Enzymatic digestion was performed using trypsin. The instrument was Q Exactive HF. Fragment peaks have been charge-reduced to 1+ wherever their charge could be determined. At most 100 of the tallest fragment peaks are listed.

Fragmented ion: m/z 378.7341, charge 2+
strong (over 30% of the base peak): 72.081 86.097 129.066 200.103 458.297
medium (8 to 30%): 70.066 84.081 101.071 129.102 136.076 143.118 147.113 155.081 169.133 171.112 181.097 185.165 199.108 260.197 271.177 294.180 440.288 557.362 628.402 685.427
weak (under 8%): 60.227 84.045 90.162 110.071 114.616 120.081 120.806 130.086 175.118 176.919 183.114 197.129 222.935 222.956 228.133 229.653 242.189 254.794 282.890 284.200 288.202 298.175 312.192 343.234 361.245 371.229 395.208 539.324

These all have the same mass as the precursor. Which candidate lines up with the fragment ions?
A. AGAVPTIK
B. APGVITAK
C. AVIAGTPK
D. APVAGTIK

A - AGAVPTIK. b and y ions matched: 10 for A, 3 for B, 4 for C and 4 for D.

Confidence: 0.99
Peaks accounted for: 458.297 y4+ | 200.103 b3+ | 129.066 b2+ | 72.081 V immonium | 86.097 L/I immonium | 70.066 P immonium | 685.427 y7+ | 143.118 int(AV-CO) | 260.197 y2+ | 101.071 a2+ | 147.113 y1+ | 294.180 int(PTI-H2O) | 440.288 y4-H2O+ | 129.102 y1-H2O+ | 181.097 int(PT-H2O) | 628.402 y6+ | 199.108 int(PT) | 557.362 y5+ | 169.133 int(VP-CO) | 84.081 K-NH3 immonium | 171.112 int(AV) | 312.192 int(PTI) | 361.245 y3+ | 343.234 y3-H2O+ | 242.189 y2-H2O+ | 197.129 int(VP) | 229.653 y4++ | 298.175 int(VPT) | 228.133 int(GAV) | 130.086 y1-NH3+